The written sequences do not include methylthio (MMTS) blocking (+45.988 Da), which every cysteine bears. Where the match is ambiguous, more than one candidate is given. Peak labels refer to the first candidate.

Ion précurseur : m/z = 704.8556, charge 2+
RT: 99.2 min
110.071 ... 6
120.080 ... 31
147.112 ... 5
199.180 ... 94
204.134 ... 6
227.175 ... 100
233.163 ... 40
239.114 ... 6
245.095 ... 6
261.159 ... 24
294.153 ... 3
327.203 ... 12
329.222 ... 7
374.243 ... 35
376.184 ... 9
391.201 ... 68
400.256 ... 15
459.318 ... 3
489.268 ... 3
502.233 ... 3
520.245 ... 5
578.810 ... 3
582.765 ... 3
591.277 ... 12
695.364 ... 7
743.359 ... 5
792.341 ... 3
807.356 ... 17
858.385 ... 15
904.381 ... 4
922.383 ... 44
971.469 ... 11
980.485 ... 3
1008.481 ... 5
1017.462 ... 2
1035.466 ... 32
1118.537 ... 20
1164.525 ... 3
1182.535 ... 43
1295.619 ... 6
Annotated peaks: imm. F = 120.080 | y(1) = 147.112 | a(2) = 199.180 | b(2) = 227.175 | int(LF-CO) = 233.163 | int(PM[Oxidation]) = 245.095 | int(LF) = 261.159 | y(3)-CH4SO = 327.203 | b(3) = 374.243 | int(FLD) = 376.184 | y(3) = 391.201 | int(LFLD) = 489.268 | y(4)-H2O = 502.233 | y(4) = 520.245 | y(10)-H2O 2+ = 582.765 | y(5) = 591.277 | y(7)-CH4SO = 743.359 | y(7) = 807.356 | y(8)-CH4SO = 858.385 | y(8) = 922.383 | y(9)-CH4SO = 971.469 | y(9)-H2O = 1017.462 | y(9) = 1035.466 | y(10)-CH4SO = 1118.537 | y(10)-H2O = 1164.525 | y(10) = 1182.535 | y(11) = 1295.619
Leading candidate: ILFLDTDAEPM[Oxidation]K
ID confidence: almost certain
PTMs: oxidation on M11; Share of listed intensity explained: 90%; Bonds covered: 9 of 11; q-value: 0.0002; Protein's organism: Heligmosomoides polygyrus; Precursor neutral mass: 1407.697 Da; Stretches of unproven order: T6-D7, P10-M11

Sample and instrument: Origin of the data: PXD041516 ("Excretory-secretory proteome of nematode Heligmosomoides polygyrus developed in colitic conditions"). Sample from Heligmosomoides polygyrus bakeri. Sample details: material: excretory-secretory products; time: L4 stage (6 days post infection). Protease used: trypsin. The mass spectrometer used for acquisition was LTQ Orbitrap Elite.